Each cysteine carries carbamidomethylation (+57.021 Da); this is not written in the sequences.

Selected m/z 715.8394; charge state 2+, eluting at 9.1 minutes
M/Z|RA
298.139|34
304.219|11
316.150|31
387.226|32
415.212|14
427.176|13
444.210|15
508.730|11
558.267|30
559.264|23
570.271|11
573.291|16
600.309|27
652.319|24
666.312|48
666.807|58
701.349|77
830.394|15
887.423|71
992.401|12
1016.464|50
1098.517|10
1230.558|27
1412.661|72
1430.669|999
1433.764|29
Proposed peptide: VTDVEGETCHKR (0.99)
Mods: only the fixed ones; Precursor mass error: +1.6 ppm; Intensity explained: 85%; Bond coverage: 8 of 11; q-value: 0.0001; From protein: Two-component response regulator (CCNA_02783, A0A0H3CD37); Residues: 64-75; Organism: Caulobacter vibrioides; Precursor neutral mass: 1429.664 Da
What each peak is: 600.31 y4; 701.35 y5; 830.39 y6; 887.42 y7; 444.21 y7(2+); 1016.46 y8; 508.73 y8(2+); 558.27 y9(2+); 1230.56 y10; 666.31 y11(2+); 316.15 b3; 415.21 b4; 1098.52 y9-17; 298.14 b3-18; 387.23 a4; 1430.67 parent

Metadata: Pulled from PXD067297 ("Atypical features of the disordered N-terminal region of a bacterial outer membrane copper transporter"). Sample origin: Caulobacter vibrioides NA1000. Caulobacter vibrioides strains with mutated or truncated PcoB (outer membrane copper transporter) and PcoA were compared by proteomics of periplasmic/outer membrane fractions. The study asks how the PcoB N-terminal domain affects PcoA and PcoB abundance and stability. Conditions of this sample: strain: NA1000; medium: PYE. Digested with trypsin. Analysis was carried out on timsTOF Pro.